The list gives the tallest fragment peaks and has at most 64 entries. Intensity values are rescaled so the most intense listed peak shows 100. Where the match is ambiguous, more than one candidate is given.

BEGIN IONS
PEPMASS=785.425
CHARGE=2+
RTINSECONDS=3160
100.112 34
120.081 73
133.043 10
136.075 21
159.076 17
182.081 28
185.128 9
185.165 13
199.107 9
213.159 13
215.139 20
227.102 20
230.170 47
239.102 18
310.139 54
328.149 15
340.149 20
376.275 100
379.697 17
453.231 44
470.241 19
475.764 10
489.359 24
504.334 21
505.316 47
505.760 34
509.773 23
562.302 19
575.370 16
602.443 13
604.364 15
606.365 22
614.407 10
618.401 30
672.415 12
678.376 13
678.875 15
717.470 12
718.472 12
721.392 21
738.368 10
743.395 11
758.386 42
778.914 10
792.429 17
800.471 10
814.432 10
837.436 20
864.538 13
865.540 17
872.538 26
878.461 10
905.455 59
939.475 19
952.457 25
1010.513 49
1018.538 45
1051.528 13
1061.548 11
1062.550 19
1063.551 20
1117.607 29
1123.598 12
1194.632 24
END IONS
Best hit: [TMT6plex]-SPQTDFIVITGY
Confidence: very high
Modifications: a TMT 6/10/11-plex tag on the N-terminus | Elemental formula: C70[13C]4H113N14[15N]O22 | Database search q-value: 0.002 | Residues whose order the peaks leave open: S1-D5
Ion assignments:
mz,ion
182.081,y1
239.102,y2
340.149,y3
453.231,y4
758.386,b5
905.455,b6
1018.538,b7
1117.607,b8
1010.513,y9-H2O
120.081,imm F
136.075,imm Y
230.170,intact tag

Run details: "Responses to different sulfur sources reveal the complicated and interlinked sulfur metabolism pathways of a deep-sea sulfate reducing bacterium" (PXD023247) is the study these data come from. The origin of the sample is Oceanidesulfovibrio marinus. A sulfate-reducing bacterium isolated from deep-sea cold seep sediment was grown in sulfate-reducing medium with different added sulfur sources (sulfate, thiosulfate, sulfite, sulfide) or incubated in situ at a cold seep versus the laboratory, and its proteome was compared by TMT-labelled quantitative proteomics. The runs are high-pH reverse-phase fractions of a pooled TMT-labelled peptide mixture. Recorded for this sample: run type: fraction series; strain: CS1; material: cells. Protein digestion was performed with trypsin. Mass spectrometer: Q Exactive Plus. Fragmentation method: HCD.